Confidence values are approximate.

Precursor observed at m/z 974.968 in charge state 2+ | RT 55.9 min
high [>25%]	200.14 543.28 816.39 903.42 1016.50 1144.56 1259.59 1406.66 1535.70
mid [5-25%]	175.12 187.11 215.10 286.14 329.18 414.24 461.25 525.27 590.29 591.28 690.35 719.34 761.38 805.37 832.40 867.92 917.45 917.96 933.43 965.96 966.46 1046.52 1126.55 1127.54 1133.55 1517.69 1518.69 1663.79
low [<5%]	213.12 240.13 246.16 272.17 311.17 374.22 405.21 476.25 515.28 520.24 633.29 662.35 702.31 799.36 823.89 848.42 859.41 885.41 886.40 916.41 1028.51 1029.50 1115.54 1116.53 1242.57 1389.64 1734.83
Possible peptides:
1) DVAKEFDQLSPEESQAR: 99%
Modifications: none
Elemental formula: C82H129N23O32
Share of listed intensity explained: 97%
Cleavages seen: 16 of 16
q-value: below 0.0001
Residues the ladder does not order: none
Assigned peaks: 175.12: y_1, 246.16: y_2, 374.22: y_3, 461.25: y_4, 590.29: y_5, 719.34: y_6, 816.39: y_7, 903.42: y_8, 1016.50: y_9, 1144.56: y_10, 1259.59: y_11, 1406.66: y_12, 1535.70: y_13, 1663.79: y_14, 832.40: y_14(2+), 1734.83: y_15, 867.92: y_15(2+), 917.45: y_16(2+), 215.10: b_2, 286.14: b_3, 414.24: b_4, 543.28: b_5, 690.35: b_6, 805.37: b_7, 933.43: b_8, 1046.52: b_9, 1133.55: b_10, 702.31: y_6-NH3, 799.36: y_7-NH3, 885.41: y_8-H2O, 886.40: y_8-NH3, 1126.55: y_10-H2O, 1127.54: y_10-NH3, 1242.57: y_11-NH3, 1389.64: y_12-NH3, 1517.69: y_13-H2O, 823.89: y_14-NH3(2+), 859.41: y_15-NH3(2+), 525.27: b_5-H2O, 916.41: b_8-NH3, 1028.51: b_9-H2O, 1029.50: b_9-NH3, 1115.54: b_10-H2O, 1116.53: b_10-NH3, 187.11: a_2, 515.28: a_5, 662.35: a_6, 965.96: parent-H2O(2+), 966.46: parent-NH3(2+), 200.14: internal AK, 311.17: internal AKE-H2O, 329.18: internal AKE, 405.21: internal KEF, 476.25: internal AKEF, 520.24: internal KEFD, 917.96: y_16(2+) iso1, 1518.69: y_13-H2O iso1

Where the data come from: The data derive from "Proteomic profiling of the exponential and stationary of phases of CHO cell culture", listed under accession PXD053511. The material is from Cricetulus griseus. Digested with trypsin. Mass spectrometer: Orbitrap Eclipse. Fragmentation method: HCD.